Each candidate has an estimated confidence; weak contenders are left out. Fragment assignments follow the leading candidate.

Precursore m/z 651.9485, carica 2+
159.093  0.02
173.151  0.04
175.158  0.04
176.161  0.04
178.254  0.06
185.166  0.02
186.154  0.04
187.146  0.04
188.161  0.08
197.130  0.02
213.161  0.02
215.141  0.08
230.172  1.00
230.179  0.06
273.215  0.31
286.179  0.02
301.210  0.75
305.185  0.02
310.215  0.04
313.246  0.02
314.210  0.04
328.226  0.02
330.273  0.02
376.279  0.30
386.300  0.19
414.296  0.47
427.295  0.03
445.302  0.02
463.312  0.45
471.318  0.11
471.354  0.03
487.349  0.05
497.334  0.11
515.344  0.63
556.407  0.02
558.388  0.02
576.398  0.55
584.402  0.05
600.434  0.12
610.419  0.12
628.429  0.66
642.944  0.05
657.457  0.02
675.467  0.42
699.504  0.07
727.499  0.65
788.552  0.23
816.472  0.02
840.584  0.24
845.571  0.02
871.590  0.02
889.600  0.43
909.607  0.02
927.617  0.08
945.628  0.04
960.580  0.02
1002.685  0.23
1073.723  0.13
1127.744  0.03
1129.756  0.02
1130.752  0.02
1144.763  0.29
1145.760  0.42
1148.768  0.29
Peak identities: 185.17 internal LV-CO, 187.15 internal IT-CO, 197.13 internal IT-H2O, 213.16 internal LV, 215.14 internal IT, 230.17 cleaved tag, 273.22 a1, 301.21 b1, 310.22 internal ITL-H2O, 314.21 internal TLV, 328.23 internal ITL, 376.28 y1, 386.30 a2, 414.30 b2, 427.30 internal ITLV, 445.30 y6++, 463.31 y2, 487.35 a3, 497.33 b3-H2O, 515.34 b3, 558.39 y3-H2O, 576.40 y3, 600.43 a4, 610.42 b4-H2O, 628.43 b4, 642.94 precursor-H2O++, 657.46 y4-H2O, 675.47 y4, 699.50 a5, 727.50 b5, 788.55 y5, 840.58 b6, 871.59 y6-H2O, 889.60 y6, 909.61 b7-H2O, 927.62 b7, 1002.69 y7
Best match: (+229.16)-AITLVLSK(+229.16)
Certainty: almost certain, 99%
Precursor mass error: +10.5 ppm | Backbone bonds with an ion: 7 of 7 | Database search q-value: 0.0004 | Source protein: Elongation factor Tu (tuf, B8G1W4) | Residues: 31-38 | Taxon: Desulfitobacterium hafniense | Measured neutral mass: 1301.882 Da | Order not shown by the fragments: none

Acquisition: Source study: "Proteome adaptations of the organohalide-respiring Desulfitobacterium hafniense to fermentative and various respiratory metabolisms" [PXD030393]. Species: Desulfitobacterium hafniense DCB-2. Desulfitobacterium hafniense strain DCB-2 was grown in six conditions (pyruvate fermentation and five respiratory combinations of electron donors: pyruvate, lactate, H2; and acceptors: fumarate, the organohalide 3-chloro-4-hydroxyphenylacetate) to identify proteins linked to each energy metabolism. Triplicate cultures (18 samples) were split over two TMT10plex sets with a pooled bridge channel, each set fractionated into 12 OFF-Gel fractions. Experimental condition: strain: DCB-2; material: cells; extract: OFF-Gel peptide fraction; fraction: 12. Protease: trypsin. Precursors were fragmented using HCD; instrument: Orbitrap Fusion Lumos.